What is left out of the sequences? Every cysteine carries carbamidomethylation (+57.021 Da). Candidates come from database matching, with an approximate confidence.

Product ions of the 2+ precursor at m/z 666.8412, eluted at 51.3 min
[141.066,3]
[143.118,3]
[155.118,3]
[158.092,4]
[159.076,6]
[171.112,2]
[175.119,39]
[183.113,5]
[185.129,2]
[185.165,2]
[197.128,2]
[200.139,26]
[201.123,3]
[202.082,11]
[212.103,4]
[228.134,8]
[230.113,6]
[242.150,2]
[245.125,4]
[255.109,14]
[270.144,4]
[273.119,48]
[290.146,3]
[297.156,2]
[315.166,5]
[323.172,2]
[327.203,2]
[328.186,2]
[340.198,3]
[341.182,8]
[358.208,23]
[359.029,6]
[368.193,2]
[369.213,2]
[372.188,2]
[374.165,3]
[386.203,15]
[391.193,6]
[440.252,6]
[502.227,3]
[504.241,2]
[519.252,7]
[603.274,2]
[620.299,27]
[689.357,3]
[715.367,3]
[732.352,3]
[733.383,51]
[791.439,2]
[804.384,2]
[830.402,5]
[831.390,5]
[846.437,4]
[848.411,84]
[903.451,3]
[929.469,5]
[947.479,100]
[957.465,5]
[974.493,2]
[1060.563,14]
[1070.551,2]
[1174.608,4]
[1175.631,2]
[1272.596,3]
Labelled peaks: 141.066 is b(2)-H2O, 158.092 is y(1)-NH3, 159.076 is b(2), 175.119 is y(1), 200.139 is int. NI-CO, 202.082 is int. SN, 212.103 is int. TQ-H2O, 228.134 is int. NI, 230.113 is int. TQ, 245.125 is a(3), 255.109 is b(3)-H2O, 273.119 is b(3), 290.146 is y(2), 297.156 is int. SNI-H2O, 315.166 is int. SNI, 327.203 is int. NIV, 328.186 is int. IVD, 358.208 is a(4), 368.193 is b(4)-H2O, 374.165 is y(3)-NH3, 386.203 is b(4), 391.193 is y(3), 502.227 is y(4)-NH3, 519.252 is y(4), 603.274 is y(5)-NH3, 620.299 is y(5), 715.367 is y(6)-H2O, 733.383 is y(6), 830.402 is y(7)-H2O, 831.390 is y(7)-NH3, 848.411 is y(7), 929.469 is y(8)-H2O, 947.479 is y(8), 1060.563 is y(9), 1174.608 is y(10)
Top candidate: ASNIVDLTQTDR
Probability correct: 99%
Elemental formula: C54H93N17O22
Theoretical neutral mass: 1331.6681 Da
Explained intensity: 86%
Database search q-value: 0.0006
Order taken from the database: A1-S2

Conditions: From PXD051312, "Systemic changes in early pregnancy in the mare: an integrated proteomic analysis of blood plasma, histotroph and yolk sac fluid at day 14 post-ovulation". Derived from Equus caballus. Protease for the digest: trypsin. The data were collected using HCD fragmentation.